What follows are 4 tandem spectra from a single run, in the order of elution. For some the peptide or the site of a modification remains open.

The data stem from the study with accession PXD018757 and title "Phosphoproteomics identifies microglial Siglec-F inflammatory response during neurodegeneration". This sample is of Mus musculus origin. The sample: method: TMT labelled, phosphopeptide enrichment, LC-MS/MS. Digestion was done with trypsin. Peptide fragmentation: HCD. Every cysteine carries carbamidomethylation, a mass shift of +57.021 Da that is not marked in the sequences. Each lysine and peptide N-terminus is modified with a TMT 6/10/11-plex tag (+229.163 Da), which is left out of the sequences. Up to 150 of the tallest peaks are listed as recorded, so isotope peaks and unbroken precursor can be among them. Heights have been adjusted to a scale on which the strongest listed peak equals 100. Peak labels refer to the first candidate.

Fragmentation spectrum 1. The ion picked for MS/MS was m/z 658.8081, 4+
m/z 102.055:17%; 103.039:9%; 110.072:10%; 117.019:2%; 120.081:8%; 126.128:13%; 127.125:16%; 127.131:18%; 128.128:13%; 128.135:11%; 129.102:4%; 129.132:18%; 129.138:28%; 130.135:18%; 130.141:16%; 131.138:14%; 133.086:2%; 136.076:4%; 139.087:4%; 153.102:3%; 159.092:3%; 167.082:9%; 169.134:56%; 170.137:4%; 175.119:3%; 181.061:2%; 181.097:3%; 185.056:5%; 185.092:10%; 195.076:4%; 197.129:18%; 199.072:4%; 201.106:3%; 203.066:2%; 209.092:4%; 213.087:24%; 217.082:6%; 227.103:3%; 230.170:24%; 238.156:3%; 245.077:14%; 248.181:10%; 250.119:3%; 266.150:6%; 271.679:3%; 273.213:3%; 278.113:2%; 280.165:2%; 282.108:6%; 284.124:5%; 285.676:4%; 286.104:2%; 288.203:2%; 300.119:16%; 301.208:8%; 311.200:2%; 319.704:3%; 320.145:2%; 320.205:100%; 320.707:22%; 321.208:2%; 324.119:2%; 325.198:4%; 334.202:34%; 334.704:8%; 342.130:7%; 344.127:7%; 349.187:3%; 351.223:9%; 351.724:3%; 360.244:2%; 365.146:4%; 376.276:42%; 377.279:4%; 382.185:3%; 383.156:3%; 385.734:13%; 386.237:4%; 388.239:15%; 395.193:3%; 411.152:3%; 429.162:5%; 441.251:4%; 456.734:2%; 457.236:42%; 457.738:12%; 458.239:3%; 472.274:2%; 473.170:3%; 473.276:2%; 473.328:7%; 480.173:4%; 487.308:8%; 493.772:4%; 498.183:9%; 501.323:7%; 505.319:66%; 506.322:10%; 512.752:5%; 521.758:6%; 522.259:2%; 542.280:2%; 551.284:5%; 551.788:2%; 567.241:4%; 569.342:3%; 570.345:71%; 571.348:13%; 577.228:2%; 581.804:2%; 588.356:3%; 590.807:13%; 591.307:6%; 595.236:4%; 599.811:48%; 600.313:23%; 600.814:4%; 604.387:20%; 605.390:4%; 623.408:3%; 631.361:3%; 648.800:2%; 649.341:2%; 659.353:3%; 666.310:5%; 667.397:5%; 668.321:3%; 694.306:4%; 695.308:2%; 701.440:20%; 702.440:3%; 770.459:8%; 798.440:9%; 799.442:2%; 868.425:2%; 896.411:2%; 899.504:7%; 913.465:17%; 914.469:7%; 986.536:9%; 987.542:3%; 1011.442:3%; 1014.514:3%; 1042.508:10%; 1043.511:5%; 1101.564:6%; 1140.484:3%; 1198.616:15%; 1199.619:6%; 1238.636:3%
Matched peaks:
ion	m/z
y1	376.276
y2	505.319
y3	604.387
y4	701.440
y4 2+	351.223
y9 2+	648.800
b1	301.208
b2	388.239
b3	501.323
b4	668.321
b6	896.411
b7	1011.442
b8	1140.484
y2-H2O	487.308
y5-H3PO4	770.459
y5-H3PO4 2+	385.734
y6-H3PO4	899.504
y7-H3PO4	986.536
y7-H3PO4 2+	493.772
y8-H3PO4	1101.564
y8-H3PO4 2+	551.284
y9-H3PO4	1198.616
y9-H3PO4 2+	599.811
y10-H3PO4 2+	649.341
b4-H3PO4	570.345
b5-H3PO4	667.397
b6-H3PO4	798.440
b7-H3PO4	913.465
b8-H3PO4	1042.508
b10-H3PO4	1238.636
a1	273.213
a2	360.244
a3	473.328
a6	868.425
int. PV-CO	169.134
int. DS-H2O	185.056
int. PD-CO	185.092
int. PV	197.129
int. SE-H2O	199.072
int. DS	203.066
int. EP-H2O	209.092
int. PD	213.087
int. SE	217.082
int. EP	227.103
int. DE	245.077
int. PDS-H2O	282.108
int. PDS	300.119
int. DEP-H2O	324.119
int. DEP	342.130
int. PMD	344.127
int. PDSE	429.162
int. PMDE	473.170
imm E	102.055
whole tag	230.170
tag reporter	126.128
tag reporter	127.125
tag reporter	127.131
tag reporter	128.128
tag reporter	128.135
tag reporter	129.132
tag reporter	129.138
tag reporter	130.135
tag reporter	130.141
tag reporter	131.138
int. PV-CO M+1	170.137
y4 2+ M+1	351.724
y1 M+1	377.279
y5-H3PO4 2+ M+1	386.237
y2 M+1	506.322
y8-H3PO4 2+ M+1	551.788
b4-H3PO4 M+1	571.348
y9-H3PO4 2+ M+1	600.313
y9-H3PO4 2+ M+2	600.814
y3 M+1	605.390
y4 M+1	702.440
b6-H3PO4 M+1	799.442
b7-H3PO4 M+1	914.469
y7-H3PO4 M+1	987.542
b8-H3PO4 M+1	1043.511
y9-H3PO4 M+1	1199.619
Match: ASLS[Phospho]PMDEPVPDSES[Phospho]PVEK
Confidence: very high
Alternatives: none found
Modified residues: phosphorylation on S4 and phosphorylation on S15
Precursor mass error: +7.6 ppm
From protein: Microtubule-associated protein 1B (Map1b, P14873)
Order taken from the database: P5-M6, P9-V10, P11-S15

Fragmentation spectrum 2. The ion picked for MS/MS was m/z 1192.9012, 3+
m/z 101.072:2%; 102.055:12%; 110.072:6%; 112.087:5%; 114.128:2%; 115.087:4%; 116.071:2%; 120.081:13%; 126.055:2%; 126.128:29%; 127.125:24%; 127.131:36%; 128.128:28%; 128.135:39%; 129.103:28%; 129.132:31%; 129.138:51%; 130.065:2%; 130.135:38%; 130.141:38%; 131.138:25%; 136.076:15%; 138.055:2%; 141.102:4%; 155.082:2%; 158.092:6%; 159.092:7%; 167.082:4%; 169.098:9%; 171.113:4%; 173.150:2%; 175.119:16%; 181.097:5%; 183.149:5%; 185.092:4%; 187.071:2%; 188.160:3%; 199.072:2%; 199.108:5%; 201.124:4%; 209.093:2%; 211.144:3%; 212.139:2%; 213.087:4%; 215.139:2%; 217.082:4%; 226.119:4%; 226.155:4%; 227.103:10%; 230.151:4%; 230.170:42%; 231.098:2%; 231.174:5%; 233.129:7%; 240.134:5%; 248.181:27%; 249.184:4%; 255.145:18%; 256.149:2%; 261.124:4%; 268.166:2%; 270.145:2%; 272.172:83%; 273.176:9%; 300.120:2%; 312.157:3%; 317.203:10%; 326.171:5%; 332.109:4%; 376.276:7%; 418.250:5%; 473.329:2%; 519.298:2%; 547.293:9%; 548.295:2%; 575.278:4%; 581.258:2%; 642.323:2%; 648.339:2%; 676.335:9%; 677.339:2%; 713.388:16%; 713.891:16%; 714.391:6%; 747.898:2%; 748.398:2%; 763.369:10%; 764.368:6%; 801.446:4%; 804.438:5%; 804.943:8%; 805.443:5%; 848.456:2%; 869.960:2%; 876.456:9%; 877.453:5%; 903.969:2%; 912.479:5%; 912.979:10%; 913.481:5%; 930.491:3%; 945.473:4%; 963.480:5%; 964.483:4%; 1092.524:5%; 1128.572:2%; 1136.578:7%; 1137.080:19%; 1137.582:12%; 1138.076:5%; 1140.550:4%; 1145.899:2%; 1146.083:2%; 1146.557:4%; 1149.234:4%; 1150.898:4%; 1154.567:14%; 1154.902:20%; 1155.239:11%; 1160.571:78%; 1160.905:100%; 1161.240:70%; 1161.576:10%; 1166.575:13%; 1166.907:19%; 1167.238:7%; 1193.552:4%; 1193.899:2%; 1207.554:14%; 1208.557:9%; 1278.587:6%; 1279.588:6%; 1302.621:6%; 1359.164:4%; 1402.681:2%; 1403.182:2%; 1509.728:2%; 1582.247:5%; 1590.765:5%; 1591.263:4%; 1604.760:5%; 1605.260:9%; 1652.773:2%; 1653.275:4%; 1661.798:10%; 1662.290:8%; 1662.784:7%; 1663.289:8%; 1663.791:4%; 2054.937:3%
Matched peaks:
ion	m/z
y1	175.119
y2	272.172
y5	575.278
y7	801.446
y8	930.491
y12 2+	713.388
b1	317.203
b2	418.250
b3	547.293
b4	676.335
b5	763.369
b6	876.456
b7	963.480
b8	1092.524
b9	1207.554
b10	1278.587
y1-NH3	158.092
y2-NH3	255.145
y8-H2O	912.479
y13-H3PO4 2+	747.898
y14-H3PO4 2+	804.438
y20-H3PO4 2+	1136.578
b7-H2O	945.473
a3	519.298
a4	648.339
a6	848.456
int. SED	332.109
imm E	102.055
imm R-NH3	112.087
imm F	120.081
whole tag	230.170
tag reporter	126.128
tag reporter	127.125
tag reporter	127.131
tag reporter	128.128
tag reporter	128.135
tag reporter	129.132
tag reporter	129.138
tag reporter	130.135
tag reporter	130.141
tag reporter	131.138
whole tag M+1	231.174
y2-NH3 M+1	256.149
y2 M+1	273.176
b3 M+1	548.295
b4 M+1	677.339
y12 2+ M+1	713.891
y12 2+ M+2	714.391
y13-H3PO4 2+ M+1	748.398
b5 M+1	764.368
y14-H3PO4 2+ M+1	804.943
y14-H3PO4 2+ M+2	805.443
b6 M+1	877.453
y8-H2O M+1	913.481
b7 M+1	964.483
b9 M+1	1208.557
b10 M+1	1279.588
Match: STEESLSEDAFTESELS[Phospho]PIREELLSSEPR
Confidence: very high
Alternatives: none found
Modified residues: phosphorylation on S17
Precursor mass error: +5.9 ppm
From protein: Oxidation resistance protein 1 (Oxr1, Q4KMM3)
Order taken from the database: F11-S17, P18-E21, S25-E27

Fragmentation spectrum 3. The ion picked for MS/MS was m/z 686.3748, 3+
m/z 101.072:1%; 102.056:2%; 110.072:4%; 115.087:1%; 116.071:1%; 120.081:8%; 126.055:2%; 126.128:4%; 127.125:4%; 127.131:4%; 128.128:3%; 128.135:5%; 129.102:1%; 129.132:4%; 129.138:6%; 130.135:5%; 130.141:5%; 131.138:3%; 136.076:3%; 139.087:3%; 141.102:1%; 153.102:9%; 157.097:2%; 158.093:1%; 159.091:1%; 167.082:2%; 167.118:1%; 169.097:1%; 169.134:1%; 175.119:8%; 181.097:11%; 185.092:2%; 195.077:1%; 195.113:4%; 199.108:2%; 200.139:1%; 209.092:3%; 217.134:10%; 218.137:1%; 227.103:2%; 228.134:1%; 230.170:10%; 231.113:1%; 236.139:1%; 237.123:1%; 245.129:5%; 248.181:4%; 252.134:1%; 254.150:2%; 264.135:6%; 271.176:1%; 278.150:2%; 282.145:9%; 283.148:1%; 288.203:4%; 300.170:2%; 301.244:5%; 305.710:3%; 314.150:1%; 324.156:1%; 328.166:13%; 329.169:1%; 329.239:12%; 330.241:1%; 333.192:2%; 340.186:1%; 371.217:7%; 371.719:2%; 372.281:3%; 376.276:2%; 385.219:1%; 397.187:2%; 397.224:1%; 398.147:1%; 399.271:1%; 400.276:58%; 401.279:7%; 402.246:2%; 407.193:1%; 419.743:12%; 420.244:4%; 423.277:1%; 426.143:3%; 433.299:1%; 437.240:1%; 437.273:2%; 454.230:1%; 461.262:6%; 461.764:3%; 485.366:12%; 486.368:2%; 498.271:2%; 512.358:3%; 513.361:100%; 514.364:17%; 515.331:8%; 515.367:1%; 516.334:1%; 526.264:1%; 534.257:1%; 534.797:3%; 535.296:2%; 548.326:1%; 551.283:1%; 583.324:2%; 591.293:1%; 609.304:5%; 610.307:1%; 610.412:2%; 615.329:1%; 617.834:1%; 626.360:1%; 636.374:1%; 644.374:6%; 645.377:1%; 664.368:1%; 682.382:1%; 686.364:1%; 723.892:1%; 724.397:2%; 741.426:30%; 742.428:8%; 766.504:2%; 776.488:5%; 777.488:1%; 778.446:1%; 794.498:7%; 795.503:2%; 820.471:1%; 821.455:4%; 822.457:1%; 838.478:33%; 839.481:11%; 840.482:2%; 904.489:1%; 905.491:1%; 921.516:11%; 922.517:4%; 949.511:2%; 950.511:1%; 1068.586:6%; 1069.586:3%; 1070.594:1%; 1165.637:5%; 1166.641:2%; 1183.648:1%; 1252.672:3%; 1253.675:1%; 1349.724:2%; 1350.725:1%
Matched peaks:
ion	m/z
y1	175.119
y2	288.203
y3	402.246
y4	515.331
y5	644.374
y6	741.426
y6 2+	371.217
y7	838.478
y7 2+	419.743
b1	329.239
b2	400.276
b3	513.361
b4	610.412
b6	794.498
y1-NH3	158.093
y2-NH3	271.176
y3-NH3	385.219
y5-H2O	626.360
y6-NH3	724.397
y7-H2O	820.471
y7-NH3	821.455
y8-H3PO4	921.516
y8-H3PO4 2+	461.262
y9-H3PO4	1068.586
y9-H3PO4 2+	534.797
y10-H3PO4	1165.637
y10-H3PO4 2+	583.324
y11-H3PO4	1252.672
y12-H3PO4	1349.724
y13-H3PO4 2+	723.892
b6-H2O	776.488
a1	301.244
a2	372.281
a3	485.366
a6	766.504
int. PS-CO	157.097
int. PS-H2O	167.082
int. PP-CO	167.118
int. PS	185.092
int. PP	195.113
int. PE-CO	199.108
int. LN-CO	200.139
int. PE-H2O	209.092
int. PF-CO	217.134
int. PE	227.103
int. LN	228.134
int. PF	245.129
int. PPS-H2O	264.135
int. PPS	282.145
int. PPE	324.156
int. PEL	340.186
int. PFT[Phospho]	426.143
int. PPEL	437.240
int. PELN	454.230
int. PPSPF	526.264
int. PPELN	551.283
int. PPELNL	664.368
imm E	102.056
imm F	120.081
whole tag	230.170
tag reporter	126.128
tag reporter	127.125
tag reporter	127.131
tag reporter	128.128
tag reporter	128.135
tag reporter	129.132
tag reporter	129.138
tag reporter	130.135
tag reporter	130.141
tag reporter	131.138
int. PF-CO M+1	218.137
int. PPS M+1	283.148
b1 M+1	330.241
y6 2+ M+1	371.719
b2 M+1	401.279
y7 2+ M+1	420.244
y8-H3PO4 2+ M+1	461.764
a3 M+1	486.368
b3 M+1	514.364
b3 M+2	515.367
y4 M+1	516.334
y9-H3PO4 2+ M+1	535.296
y5 M+1	645.377
y6 M+1	742.428
b6-H2O M+1	777.488
b6 M+1	795.503
y7-NH3 M+1	822.457
y7 M+1	839.481
y7 M+2	840.482
y8-H3PO4 M+1	922.517
y9-H3PO4 M+1	1069.586
y9-H3PO4 M+2	1070.594
y10-H3PO4 M+1	1166.641
y11-H3PO4 M+1	1253.675
y12-H3PO4 M+1	1350.725
Match: VAIPPSPFT[Phospho]PPELNLR
Confidence: very high
Alternatives: none found
Modified residues: phosphorylation on T9
Precursor mass error: +3.1 ppm
From protein: Family with sequence similarity 217, member B (Fam217b, A2AJW5)
Order taken from the database: P5-S6, P7-T9

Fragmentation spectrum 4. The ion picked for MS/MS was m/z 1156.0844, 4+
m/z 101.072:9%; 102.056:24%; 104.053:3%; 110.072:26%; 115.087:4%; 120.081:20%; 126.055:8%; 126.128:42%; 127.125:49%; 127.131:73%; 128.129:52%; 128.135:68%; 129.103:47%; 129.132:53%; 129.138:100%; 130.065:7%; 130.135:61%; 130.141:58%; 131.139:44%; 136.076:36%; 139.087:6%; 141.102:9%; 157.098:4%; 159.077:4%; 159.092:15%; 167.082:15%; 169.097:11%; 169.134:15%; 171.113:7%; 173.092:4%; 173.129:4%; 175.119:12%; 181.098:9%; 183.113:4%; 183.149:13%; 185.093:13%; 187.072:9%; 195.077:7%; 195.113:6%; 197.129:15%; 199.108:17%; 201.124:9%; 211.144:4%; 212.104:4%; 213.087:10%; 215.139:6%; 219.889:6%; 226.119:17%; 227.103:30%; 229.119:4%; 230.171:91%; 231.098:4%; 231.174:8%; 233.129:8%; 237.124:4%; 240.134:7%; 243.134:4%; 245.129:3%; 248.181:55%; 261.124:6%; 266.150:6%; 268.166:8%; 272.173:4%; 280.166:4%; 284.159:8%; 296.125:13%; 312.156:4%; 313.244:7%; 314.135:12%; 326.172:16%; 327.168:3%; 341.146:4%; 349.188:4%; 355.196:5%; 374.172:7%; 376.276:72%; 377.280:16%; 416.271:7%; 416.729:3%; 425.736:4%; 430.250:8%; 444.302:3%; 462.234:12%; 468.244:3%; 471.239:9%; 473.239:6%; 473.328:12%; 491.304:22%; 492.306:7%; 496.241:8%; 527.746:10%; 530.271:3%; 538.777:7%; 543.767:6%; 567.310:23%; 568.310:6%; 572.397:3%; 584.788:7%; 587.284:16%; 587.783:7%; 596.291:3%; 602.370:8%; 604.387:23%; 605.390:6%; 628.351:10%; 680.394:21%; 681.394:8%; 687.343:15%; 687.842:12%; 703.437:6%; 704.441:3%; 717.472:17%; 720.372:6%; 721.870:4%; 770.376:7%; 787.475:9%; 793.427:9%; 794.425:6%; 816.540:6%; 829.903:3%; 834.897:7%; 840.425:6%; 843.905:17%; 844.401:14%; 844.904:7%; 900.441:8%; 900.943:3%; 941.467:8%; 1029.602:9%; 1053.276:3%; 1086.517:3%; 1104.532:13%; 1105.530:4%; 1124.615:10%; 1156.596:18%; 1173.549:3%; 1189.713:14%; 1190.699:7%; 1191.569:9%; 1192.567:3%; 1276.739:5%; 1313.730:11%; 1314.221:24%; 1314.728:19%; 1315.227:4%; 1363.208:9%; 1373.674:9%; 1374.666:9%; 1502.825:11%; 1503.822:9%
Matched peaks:
ion	m/z
y1	376.276
y2	491.304
y3	604.387
y4	717.472
y5	816.540
y8	1189.713
y9	1276.739
y11	1502.825
b2	430.250
b3	567.310
b3 2+	284.159
b4	680.394
b5	840.425
b6	941.467
b6 2+	471.239
b7	1104.532
b8	1191.569
b8 2+	596.291
y20-H3PO4 2+	1313.730
b6-H2O 2+	462.234
b7-H2O	1086.517
b7-H2O 2+	543.767
b8-H2O	1173.549
b8-H2O 2+	587.284
b10-H3PO4	1373.674
b10-H3PO4 2+	687.343
b13-H3PO4 2+	843.905
b14-H3PO4 2+	900.441
int. PVA	268.166
int. PSE-H2O	296.125
int. PSE	314.135
int. PVAS	355.196
int. PFE	374.172
int. PFEV	473.239
imm E	102.056
imm H	110.072
imm F	120.081
imm Y	136.076
whole tag	230.171
tag reporter	126.128
tag reporter	127.125
tag reporter	127.131
tag reporter	128.129
tag reporter	128.135
tag reporter	129.132
tag reporter	129.138
tag reporter	130.135
tag reporter	130.141
tag reporter	131.139
whole tag M+1	231.174
y1 M+1	377.280
y2 M+1	492.306
b3 M+1	568.310
b8-H2O 2+ M+1	587.783
y3 M+1	605.390
b4 M+1	681.394
b10-H3PO4 2+ M+1	687.842
b13-H3PO4 2+ M+1	844.401
b13-H3PO4 2+ M+2	844.904
b14-H3PO4 2+ M+1	900.943
b7 M+1	1105.530
b8 M+1	1192.567
y20-H3PO4 2+ M+1	1314.221
y20-H3PO4 2+ M+2	1314.728
y20-H3PO4 2+ M+3	1315.227
b10-H3PO4 M+1	1374.666
y11 M+1	1503.822
Match: AEHICTYSLS[Phospho]PSELPVASVEKDS[Phospho]PESPFEVIIDK
Confidence: low
Alternatives: AEHICTYSLS[Phospho]PSELPVAS[Phospho]VEKDSPESPFEVIIDK (very low); AEHICTYS[Phospho]LSPSELPVASVEKDS[Phospho]PESPFEVIIDK (very low)
Localization is not certain.
From protein: Reticulon-3 (Rtn3, Q9ES97)